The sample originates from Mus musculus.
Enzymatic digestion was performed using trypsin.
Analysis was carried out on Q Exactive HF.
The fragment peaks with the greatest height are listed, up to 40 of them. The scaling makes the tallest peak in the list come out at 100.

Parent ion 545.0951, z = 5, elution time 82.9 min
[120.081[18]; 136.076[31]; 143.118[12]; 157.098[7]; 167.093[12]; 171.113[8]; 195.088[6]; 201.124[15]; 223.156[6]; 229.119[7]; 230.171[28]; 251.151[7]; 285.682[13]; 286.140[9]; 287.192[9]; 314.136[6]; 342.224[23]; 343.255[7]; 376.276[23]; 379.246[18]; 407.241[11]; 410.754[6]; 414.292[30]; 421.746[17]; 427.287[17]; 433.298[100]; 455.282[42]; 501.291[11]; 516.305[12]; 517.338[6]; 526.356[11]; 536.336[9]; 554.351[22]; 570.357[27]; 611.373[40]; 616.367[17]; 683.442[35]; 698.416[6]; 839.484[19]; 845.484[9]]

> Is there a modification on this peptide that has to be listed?
Yes, this peptide carries a TMT 6/10/11-plex tag on the N-terminus, carbamidomethylation on C14 and a TMT 6/10/11-plex tag on K22.

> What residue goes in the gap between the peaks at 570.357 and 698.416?
The interval measures 128.059 and matches glutamine (Q), residue mass 128.059.

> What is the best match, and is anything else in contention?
{"[TMT6plex]-GPAVGIDLGTTYSC[Carbamidomethyl]VGVFQHGK[TMT6plex]": 0.99}

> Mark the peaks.
120.081 (Imm-F) | 136.076 (Imm-Y) | 143.118 (int AV-CO) | 157.098 (int VG) | 167.093 (int HG-CO) | 171.113 (int AV) | 195.088 (int HG) | 201.124 (int ID-CO) | 229.119 (int ID) | 230.171 (intact tag) | 285.682 (y3++) | 286.140 (int GID) | 287.192 (b1+) | 376.276 (y1+) | 427.287 (a3+) | 433.298 (y2+) | 455.282 (b3+) | 501.291 (y7++) | 526.356 (a4+) | 536.336 (b4-H2O+) | 554.351 (b4+) | 570.357 (y3+) | 611.373 (b5+) | 698.416 (y4+) | 839.484 (b7+) | 845.484 (y5+)

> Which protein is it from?
Heat shock cognate 71 kDa protein (Hspa8, P63017), residues 4 to 25.